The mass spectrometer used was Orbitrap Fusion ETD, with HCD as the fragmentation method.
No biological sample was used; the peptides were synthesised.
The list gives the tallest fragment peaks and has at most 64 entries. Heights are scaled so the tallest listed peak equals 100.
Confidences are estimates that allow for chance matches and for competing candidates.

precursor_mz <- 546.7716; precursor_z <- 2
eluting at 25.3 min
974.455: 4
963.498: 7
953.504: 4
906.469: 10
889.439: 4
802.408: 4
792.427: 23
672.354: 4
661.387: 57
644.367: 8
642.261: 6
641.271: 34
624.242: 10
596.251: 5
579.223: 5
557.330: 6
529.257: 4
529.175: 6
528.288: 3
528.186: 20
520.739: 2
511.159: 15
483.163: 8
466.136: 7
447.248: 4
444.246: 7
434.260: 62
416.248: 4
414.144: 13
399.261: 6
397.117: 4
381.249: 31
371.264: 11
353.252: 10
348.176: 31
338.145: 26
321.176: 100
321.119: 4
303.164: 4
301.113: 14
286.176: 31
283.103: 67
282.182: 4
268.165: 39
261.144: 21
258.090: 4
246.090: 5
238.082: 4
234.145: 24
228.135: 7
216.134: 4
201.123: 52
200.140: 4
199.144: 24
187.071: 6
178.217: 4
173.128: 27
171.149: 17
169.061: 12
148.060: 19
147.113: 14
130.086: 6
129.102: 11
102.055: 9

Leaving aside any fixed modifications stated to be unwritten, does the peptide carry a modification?
No, none to report.

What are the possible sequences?
* EGNMNIISSK - 99%

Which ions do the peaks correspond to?
102.055 [a1], 129.102 [y1-H2O], 130.086 [y1-NH3], 147.113 [y1], 169.061 [b2-H2O], 173.128 [int IS-CO], 187.071 [b2], 200.140 [int NI-CO], 201.123 [int IS], 216.134 [y2-H2O], 228.135 [int NI], 234.145 [y2], 246.090 [int NM], 283.103 [b3-H2O], 301.113 [b3], 303.164 [y3-H2O], 321.176 [y3], 414.144 [b4-H2O], 416.248 [y4-H2O], 434.260 [y4], 528.186 [b5-H2O], 529.175 [b5-NH3], 641.271 [b6-H2O], 644.367 [y6-NH3], 661.387 [y6], 792.427 [y7], 889.439 [y8-NH3], 906.469 [y8], 963.498 [y9]

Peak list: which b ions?
b2 and b3.

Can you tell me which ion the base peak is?
Ion: y3. m/z: 321.176. Corresponds to the last 3 residues (SSK), charge 1+.

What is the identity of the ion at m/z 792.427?
The ion at m/z 792.427 is y7, corresponding to the last 7 residues (MNIISSK), charge 1+.